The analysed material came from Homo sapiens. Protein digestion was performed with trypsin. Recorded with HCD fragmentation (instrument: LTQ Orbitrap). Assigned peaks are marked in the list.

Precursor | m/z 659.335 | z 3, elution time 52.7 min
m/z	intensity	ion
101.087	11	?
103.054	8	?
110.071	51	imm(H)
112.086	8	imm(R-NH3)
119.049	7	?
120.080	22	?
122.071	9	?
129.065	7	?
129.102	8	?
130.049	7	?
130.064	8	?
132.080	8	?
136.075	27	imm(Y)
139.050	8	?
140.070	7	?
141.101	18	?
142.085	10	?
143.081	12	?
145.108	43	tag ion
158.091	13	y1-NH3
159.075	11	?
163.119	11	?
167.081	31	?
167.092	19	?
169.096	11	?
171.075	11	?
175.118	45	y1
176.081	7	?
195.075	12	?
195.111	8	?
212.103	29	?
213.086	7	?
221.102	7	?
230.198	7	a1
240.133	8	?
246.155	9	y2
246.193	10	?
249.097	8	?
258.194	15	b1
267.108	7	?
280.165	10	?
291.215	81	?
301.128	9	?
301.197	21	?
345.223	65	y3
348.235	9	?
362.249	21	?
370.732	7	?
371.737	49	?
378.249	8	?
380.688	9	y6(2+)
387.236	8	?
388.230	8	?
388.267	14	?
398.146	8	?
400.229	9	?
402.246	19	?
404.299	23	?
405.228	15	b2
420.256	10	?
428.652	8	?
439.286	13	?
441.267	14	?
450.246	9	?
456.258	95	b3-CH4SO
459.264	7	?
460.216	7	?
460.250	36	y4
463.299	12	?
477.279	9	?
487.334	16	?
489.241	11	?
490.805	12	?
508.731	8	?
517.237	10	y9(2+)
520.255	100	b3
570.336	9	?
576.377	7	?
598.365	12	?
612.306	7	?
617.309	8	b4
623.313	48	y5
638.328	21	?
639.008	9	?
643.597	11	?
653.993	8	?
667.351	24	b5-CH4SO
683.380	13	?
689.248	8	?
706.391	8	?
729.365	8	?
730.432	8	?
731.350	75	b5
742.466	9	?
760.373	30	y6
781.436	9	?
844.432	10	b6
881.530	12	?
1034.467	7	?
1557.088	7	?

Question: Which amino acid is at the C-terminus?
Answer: Arginine, symbol R.

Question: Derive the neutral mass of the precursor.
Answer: Neutral mass: 1974.983 Da; formula: (m/z − 1.00728) × 3.

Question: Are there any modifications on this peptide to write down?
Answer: Yes - an iTRAQ 4-plex tag on the N-terminus and oxidation on M2.

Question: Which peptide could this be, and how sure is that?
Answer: [iTRAQ4plex]-IM[Oxidation]DPNIVGSEHYDVAR
Reliability: 0.90
Also possible: none